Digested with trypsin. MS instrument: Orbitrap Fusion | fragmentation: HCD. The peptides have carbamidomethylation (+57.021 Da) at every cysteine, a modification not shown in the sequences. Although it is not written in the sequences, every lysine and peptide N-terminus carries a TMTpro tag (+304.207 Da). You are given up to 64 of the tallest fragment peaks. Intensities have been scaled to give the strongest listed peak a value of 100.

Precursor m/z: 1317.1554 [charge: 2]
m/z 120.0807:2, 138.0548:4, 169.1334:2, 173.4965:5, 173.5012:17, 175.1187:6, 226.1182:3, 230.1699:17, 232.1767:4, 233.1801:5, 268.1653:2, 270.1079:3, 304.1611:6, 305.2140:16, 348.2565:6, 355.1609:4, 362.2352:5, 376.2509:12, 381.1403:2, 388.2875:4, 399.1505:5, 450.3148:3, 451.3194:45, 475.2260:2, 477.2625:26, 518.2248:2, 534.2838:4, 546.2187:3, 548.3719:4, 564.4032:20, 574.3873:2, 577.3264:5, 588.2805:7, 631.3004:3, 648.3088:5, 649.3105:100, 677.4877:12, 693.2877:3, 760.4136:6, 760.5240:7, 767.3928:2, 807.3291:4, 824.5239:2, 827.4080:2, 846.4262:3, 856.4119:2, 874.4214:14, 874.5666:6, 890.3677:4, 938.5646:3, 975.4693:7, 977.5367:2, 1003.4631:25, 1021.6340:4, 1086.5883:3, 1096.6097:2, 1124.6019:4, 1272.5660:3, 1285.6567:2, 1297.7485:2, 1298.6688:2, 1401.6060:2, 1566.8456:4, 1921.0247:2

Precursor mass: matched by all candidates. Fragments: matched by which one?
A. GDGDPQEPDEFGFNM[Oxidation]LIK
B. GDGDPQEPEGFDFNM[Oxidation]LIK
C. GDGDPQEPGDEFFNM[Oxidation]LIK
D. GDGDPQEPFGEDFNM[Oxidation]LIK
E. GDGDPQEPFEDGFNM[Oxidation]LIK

C fits best.

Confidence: high, 99%
Peak assignments: 120.0807 -> F immonium | 226.1182 -> int(PQ) | 270.1079 -> int(GDP) | 305.2140 -> whole tag | 355.1609 -> int(PQE) | 362.2352 -> b1+ | 399.1505 -> int(EPGD) | 451.3194 -> y1+ | 477.2625 -> b2+ | 534.2838 -> b3+ | 546.2187 -> int(PGDEF) | 564.4032 -> y2+ | 631.3004 -> b4-H2O+ | 649.3105 -> b4+ | 677.4877 -> y3+ | 693.2877 -> int(PGDEFF) | 760.5240 -> y4-CH4SO+ | 767.3928 -> y10++ | 824.5239 -> y4+ | 846.4262 -> a6+ | 856.4119 -> b6-H2O+ | 874.4214 -> b6+ | 874.5666 -> y5-CH4SO+ | 938.5646 -> y5+ | 975.4693 -> a7+ | 1003.4631 -> b7+ | 1021.6340 -> y6-CH4SO+ | 1272.5660 -> b10+ | 1297.7485 -> y8-CH4SO+ | 1401.6060 -> b11+ | 1566.8456 -> y11-CH4SO+